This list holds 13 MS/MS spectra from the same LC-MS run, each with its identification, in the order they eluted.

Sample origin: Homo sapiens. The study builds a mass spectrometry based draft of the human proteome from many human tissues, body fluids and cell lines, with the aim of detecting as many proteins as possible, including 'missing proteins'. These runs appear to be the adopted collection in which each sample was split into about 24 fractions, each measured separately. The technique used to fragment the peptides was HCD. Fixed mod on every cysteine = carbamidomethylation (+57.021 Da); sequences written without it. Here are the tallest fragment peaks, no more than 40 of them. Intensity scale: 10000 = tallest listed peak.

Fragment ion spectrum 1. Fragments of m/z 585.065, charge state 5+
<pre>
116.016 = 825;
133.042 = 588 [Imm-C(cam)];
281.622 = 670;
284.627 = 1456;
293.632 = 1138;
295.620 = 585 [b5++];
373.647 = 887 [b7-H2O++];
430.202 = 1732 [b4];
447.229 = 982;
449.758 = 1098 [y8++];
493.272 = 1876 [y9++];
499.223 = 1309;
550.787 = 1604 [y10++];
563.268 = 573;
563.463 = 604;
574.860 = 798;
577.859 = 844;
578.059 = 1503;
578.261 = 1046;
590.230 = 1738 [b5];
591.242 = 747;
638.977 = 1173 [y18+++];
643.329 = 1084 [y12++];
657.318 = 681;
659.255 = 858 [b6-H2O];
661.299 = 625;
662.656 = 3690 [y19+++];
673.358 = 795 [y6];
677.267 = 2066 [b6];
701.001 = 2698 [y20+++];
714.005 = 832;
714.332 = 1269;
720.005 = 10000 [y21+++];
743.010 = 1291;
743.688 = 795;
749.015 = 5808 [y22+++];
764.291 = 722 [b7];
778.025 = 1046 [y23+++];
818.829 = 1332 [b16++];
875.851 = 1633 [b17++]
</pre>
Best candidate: GRTDCSSGDASRPSSDNADSPKSGPKER - strong
Modified residues: only the fixed ones; From protein: Rho guanine nucleotide exchange factor 12 (ARHGEF12, Q9NZN5)

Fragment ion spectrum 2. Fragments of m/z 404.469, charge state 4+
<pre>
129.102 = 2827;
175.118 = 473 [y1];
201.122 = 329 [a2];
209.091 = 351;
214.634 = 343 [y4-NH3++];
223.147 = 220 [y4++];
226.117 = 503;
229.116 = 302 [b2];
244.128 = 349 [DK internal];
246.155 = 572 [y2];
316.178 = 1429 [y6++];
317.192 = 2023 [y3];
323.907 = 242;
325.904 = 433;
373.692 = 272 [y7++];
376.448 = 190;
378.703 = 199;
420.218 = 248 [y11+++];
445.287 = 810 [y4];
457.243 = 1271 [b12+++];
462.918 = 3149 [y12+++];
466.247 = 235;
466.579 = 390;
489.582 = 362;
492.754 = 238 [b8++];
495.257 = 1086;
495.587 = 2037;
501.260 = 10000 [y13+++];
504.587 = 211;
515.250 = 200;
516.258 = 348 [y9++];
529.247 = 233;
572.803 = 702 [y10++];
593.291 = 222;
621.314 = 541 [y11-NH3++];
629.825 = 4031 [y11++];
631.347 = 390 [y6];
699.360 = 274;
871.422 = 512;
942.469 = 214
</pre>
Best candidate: IDKNLREDGEKAAR - very strong
Modified residues: none; From protein: Guanine nucleotide-binding protein G(i) subunit alpha-2 (GNAI2, P04899)

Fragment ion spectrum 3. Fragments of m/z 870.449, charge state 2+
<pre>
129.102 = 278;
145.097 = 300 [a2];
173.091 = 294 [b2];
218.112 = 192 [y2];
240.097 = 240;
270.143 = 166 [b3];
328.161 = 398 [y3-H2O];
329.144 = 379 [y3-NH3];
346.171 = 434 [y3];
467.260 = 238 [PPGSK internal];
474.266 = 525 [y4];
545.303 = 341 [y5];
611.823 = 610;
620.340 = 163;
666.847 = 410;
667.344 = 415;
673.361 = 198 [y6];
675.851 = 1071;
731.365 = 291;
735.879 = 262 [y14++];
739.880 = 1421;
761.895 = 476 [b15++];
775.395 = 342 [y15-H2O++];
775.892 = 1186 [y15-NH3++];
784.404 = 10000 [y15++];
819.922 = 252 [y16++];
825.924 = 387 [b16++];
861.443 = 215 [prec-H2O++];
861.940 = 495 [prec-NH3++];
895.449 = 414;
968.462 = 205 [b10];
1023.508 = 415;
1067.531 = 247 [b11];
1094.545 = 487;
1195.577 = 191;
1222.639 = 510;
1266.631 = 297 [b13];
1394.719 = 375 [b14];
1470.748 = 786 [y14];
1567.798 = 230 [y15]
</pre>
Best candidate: TAPPGSKEAEVQAKQQA - very strong
Modified residues: none; From protein: Adapter SH3BGRL (SH3BGRL, O75368)

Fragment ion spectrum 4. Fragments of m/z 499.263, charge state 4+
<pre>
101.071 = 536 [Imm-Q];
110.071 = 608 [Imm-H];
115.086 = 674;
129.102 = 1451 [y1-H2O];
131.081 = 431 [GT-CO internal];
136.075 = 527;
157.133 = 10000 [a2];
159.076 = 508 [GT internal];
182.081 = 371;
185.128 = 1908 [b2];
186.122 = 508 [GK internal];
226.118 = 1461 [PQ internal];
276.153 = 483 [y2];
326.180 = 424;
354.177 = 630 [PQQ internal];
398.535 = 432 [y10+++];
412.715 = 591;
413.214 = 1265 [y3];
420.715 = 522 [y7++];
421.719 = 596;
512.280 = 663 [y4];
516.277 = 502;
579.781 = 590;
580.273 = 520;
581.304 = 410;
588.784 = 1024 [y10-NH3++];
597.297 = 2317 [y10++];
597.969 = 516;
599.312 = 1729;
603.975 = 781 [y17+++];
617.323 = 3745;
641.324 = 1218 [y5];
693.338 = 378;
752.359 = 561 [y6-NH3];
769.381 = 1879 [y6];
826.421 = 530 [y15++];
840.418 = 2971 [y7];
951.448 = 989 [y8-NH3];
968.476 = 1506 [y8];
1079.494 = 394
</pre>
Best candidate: AIGTGKTATPQQAQEVHEK - very strong
Modified residues: none; From protein: Triosephosphate isomerase (TPI1, P60174)

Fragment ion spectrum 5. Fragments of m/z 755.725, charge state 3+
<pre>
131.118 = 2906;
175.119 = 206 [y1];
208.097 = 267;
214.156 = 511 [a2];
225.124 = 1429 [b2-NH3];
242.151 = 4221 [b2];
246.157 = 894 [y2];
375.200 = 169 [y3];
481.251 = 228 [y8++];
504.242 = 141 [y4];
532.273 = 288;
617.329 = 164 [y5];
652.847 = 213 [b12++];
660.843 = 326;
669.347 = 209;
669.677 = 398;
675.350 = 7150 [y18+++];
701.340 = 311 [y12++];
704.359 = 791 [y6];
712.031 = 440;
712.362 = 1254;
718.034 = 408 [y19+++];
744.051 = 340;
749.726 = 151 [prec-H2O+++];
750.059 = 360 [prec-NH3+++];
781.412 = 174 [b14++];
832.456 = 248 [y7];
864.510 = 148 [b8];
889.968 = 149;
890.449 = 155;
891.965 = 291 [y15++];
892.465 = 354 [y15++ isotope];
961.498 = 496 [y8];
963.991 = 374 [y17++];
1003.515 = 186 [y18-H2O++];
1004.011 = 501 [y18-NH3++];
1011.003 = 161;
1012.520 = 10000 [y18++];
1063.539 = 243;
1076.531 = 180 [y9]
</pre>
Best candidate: LQPGSPRKPPMDEKSLEEAR - very strong
Modified residues: none; From protein: Glutathione S-transferase A1 (GSTA1, P08263)

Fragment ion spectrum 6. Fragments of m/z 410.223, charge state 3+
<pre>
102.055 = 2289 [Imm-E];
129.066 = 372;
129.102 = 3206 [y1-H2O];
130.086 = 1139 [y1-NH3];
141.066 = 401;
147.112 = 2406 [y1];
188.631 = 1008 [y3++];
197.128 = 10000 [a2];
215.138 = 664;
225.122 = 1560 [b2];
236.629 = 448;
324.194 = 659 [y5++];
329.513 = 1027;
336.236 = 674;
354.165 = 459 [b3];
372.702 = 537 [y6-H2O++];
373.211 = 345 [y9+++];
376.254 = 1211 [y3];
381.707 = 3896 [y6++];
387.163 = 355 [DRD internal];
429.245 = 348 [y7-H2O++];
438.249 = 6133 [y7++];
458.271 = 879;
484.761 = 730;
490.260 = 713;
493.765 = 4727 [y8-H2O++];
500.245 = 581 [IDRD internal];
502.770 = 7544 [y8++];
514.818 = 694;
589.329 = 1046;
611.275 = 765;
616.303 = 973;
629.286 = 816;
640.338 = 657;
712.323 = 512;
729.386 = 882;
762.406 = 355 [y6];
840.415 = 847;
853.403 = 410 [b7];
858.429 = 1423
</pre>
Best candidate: [Gln->pyro-Glu]-QLEIDRDTKK - very strong
Modified residues: cyclisation to pyroglutamate on the N-terminus; From protein: Fascin (FSCN1, Q16658)

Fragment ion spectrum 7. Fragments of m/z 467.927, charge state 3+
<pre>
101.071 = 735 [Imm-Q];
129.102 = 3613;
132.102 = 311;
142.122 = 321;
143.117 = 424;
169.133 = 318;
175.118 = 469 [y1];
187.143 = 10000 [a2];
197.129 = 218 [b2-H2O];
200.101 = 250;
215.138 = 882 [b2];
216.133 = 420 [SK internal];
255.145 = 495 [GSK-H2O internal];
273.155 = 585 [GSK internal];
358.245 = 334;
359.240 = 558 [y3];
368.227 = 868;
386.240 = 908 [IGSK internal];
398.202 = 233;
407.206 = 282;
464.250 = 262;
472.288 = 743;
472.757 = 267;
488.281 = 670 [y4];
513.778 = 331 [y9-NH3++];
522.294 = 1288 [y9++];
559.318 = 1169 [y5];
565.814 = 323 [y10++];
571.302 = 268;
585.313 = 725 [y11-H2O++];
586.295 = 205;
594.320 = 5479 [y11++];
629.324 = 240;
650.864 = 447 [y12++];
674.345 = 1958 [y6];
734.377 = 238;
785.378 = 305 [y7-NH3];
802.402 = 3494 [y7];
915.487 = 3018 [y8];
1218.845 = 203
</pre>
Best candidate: TIGSKLQDAEIAR - very strong
Modified residues: none; From protein: Protein S100-A6 (S100A6, P06703)

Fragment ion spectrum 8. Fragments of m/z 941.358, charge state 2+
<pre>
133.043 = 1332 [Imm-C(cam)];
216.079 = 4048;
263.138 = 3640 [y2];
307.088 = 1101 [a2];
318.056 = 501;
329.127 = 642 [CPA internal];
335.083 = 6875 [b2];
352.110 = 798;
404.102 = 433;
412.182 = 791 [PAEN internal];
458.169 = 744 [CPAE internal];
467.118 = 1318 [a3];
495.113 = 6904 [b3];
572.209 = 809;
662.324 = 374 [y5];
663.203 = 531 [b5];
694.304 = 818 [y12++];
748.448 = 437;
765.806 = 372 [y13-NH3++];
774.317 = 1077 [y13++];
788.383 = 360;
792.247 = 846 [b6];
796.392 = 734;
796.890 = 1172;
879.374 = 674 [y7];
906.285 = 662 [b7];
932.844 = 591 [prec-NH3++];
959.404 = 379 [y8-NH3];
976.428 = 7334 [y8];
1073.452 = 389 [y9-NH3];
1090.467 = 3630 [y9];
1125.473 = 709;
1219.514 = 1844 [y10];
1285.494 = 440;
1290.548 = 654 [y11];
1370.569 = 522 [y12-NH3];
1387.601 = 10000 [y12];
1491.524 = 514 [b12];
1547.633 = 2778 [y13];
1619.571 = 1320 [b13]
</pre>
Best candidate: [Carbamyl]-CMCPAENPGCRDQPF - very strong
Modified residues: carbamylation on the N-terminus; From protein: Fibulin-5 (FBLN5, Q9UBX5)

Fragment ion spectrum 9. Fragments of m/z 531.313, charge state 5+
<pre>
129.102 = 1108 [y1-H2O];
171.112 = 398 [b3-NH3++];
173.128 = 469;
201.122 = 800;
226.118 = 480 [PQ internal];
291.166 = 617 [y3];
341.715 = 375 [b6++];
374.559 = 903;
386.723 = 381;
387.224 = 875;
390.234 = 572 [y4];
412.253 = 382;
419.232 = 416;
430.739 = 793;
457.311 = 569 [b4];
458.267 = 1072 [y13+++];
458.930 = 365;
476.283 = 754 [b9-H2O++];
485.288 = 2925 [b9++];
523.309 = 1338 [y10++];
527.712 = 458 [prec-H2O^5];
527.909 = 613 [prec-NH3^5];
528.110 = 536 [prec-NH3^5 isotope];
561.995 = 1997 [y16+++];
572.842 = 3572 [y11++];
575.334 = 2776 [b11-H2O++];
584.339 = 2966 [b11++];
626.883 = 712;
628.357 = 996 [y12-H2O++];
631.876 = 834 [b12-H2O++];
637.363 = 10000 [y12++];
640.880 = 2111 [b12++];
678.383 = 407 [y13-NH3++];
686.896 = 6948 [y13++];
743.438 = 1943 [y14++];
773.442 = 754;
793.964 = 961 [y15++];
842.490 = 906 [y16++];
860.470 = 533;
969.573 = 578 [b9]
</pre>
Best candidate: TKKVPQVSTPTLVEVSRNLGKVGSK - strong
Modified residues: none; From protein: Albumin (ALB, P02768)

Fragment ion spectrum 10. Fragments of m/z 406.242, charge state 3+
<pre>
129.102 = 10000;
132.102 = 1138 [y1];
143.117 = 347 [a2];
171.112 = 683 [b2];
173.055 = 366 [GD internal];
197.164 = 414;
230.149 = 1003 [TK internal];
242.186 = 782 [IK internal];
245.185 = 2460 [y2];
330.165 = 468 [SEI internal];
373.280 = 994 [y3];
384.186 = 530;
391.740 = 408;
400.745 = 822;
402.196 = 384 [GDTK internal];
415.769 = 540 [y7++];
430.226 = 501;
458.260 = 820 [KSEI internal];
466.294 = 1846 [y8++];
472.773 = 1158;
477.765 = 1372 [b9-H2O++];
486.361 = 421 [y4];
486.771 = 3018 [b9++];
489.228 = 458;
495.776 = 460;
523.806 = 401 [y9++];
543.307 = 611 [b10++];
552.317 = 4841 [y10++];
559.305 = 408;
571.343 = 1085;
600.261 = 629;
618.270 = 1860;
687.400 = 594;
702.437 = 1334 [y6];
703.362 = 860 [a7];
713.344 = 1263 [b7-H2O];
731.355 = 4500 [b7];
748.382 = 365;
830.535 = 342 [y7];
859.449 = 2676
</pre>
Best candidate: IGDTKSEIKIL - very strong
Modified residues: none; From protein: Histamine N-methyltransferase (HNMT, P50135)

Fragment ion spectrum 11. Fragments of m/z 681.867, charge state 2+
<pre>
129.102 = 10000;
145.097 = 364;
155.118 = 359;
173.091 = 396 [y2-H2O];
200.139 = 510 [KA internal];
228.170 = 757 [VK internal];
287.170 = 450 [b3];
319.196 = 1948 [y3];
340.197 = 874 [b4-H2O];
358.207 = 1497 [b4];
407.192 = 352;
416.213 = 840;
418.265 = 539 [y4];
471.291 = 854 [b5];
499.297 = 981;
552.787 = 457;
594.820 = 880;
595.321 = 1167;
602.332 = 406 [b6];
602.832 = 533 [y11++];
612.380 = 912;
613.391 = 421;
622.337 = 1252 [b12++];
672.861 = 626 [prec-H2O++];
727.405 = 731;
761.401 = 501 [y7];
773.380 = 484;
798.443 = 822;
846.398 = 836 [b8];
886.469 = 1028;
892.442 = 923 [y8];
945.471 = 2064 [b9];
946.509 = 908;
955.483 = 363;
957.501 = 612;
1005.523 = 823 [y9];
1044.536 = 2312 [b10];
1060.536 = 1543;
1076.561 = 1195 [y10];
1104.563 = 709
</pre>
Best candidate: GTKALMDEVVKAT - very strong
Modified residues: none; From protein: Phosphoglycerate kinase 1 (PGK1, P00558)

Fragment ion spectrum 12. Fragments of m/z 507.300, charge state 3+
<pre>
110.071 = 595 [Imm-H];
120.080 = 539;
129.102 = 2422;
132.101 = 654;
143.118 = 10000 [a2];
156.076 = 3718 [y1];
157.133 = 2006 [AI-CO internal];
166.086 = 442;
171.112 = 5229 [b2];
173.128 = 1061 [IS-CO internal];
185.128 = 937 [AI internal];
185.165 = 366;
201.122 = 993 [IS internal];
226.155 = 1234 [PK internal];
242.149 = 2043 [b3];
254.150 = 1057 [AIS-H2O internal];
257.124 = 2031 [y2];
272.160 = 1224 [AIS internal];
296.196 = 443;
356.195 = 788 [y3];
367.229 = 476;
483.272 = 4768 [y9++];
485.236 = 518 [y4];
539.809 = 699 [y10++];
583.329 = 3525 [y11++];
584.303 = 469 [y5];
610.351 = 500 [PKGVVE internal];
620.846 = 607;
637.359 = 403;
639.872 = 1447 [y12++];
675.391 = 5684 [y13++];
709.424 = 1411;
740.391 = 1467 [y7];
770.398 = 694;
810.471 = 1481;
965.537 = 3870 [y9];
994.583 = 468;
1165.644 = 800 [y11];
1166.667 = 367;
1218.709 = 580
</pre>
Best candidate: AVAISLPKGVVEVTH - very strong
Modified residues: none; From protein: Serpin H1 (SERPINH1, P50454)

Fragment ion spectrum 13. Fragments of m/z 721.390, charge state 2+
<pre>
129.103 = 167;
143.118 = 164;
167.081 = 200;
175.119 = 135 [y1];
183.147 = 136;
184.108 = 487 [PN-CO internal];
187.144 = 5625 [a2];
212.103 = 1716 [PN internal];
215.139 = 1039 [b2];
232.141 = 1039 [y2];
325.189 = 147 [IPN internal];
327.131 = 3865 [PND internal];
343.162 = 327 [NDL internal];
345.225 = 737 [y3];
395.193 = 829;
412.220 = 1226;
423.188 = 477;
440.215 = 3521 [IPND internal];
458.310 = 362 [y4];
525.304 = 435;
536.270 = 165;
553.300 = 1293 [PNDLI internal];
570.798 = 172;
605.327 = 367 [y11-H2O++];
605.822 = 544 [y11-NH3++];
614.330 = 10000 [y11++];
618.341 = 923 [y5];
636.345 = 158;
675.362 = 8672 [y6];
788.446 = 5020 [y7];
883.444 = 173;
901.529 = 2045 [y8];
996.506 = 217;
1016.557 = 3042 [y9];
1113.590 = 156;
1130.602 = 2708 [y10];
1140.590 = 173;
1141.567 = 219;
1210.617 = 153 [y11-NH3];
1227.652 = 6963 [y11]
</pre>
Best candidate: TIPNDLIGCIIGR - strong
Modified residues: only the fixed ones